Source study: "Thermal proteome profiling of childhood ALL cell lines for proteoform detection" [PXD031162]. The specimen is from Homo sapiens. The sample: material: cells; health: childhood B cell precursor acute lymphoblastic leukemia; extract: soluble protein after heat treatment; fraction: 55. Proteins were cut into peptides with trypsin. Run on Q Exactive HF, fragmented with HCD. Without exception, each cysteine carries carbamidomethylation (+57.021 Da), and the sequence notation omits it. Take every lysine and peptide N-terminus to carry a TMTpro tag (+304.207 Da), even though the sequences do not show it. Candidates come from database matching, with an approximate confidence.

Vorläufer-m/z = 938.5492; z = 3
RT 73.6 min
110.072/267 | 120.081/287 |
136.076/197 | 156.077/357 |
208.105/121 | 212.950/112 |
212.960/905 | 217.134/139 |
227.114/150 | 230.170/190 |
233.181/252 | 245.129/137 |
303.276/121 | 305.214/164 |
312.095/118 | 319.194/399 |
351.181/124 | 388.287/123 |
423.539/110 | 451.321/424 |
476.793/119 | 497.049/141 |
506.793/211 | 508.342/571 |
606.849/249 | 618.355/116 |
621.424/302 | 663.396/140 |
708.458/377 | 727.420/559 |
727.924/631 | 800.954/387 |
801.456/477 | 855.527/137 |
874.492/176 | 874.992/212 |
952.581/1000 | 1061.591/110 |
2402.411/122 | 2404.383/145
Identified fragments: y1 451.32 | y2 508.34 | y3 621.42 | y4 708.46 | y5 855.53 | y6 952.58 | y6++ 476.79 | b3++ 506.79 | b5++ 606.85 | b6++ 663.40 | b7++ 727.42 | b8++ 800.95 | b9++ 874.49 | internal-PF-CO 217.13 | internal-PF 245.13 | F immonium 120.08 | cleaved tag 305.21 | b7++ iso1 727.92 | b8++ iso1 801.46 | b9++ iso1 874.99
Likeliest peptide: KCDISLQFFLPFSLGK isolated at M+1 (very strong)
Mods: only the fixed ones
Calculated monoisotopic mass: 2811.6179 Da
Bonds covered: 12 of 15
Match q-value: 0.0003
From protein: X-ray repair cross-complementing protein 5 (XRCC5, P13010)
Measured neutral mass: 2812.626 Da (M+1 peak)